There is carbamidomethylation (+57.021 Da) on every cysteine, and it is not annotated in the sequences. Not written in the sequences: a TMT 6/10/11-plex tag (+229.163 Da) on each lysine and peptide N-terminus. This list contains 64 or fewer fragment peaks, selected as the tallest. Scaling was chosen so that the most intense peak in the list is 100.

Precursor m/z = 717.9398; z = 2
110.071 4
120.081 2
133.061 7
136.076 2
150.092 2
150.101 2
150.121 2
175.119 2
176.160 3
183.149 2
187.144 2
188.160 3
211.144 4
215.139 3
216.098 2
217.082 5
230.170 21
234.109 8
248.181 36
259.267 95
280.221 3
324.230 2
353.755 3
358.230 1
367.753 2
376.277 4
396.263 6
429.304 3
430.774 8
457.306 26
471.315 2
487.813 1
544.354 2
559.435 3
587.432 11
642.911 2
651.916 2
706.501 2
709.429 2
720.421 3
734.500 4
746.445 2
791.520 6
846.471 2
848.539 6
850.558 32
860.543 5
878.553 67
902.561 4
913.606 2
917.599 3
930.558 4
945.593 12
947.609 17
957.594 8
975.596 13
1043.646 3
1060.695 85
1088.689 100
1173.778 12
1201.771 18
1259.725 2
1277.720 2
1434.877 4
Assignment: KFGSPLITN (99%)
Mods: only the fixed ones | Chemical formula: C61[13C]8H113N13[15N]2O17 | Calculated mass: 1433.8648 Da | Precursor error: +0.2 ppm | Protein: Chaperonin GroEL (groEL, P28598) | Residues: 42-50 | Observed mass: 1433.865 Da | Order taken from the database: none
Fragment assignments: imm(F) = 120.081, y(1) = 133.061, y(2)-18 = 216.098, y(2)-17 = 217.082, whole tag = 230.170, y(2) = 234.109, internal PLI = 324.230, b(4)-18^2+ = 430.774, a(1) = 559.435, b(1) = 587.432, b(8)-18^2+ = 642.911, b(8)^2+ = 651.916, a(2) = 706.501, precursor-17^2+ = 709.429, b(2) = 734.500, b(3) = 791.520, a(4) = 850.558, b(4)-18 = 860.543, b(4) = 878.553, a(5) = 947.609, b(5)-18 = 957.594, b(5) = 975.596, a(6) = 1060.695, b(6) = 1088.689, a(7) = 1173.778, b(7) = 1201.771, precursor = 1434.877

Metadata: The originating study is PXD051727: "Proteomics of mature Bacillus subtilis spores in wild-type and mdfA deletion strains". This one is from Bacillus subtilis PY79. Experimental condition: strain: PY79; material: mature spores; extract: high pH reversed-phase peptide fraction; fraction: 8. Protease used: trypsin. The spectra were recorded on Orbitrap Fusion.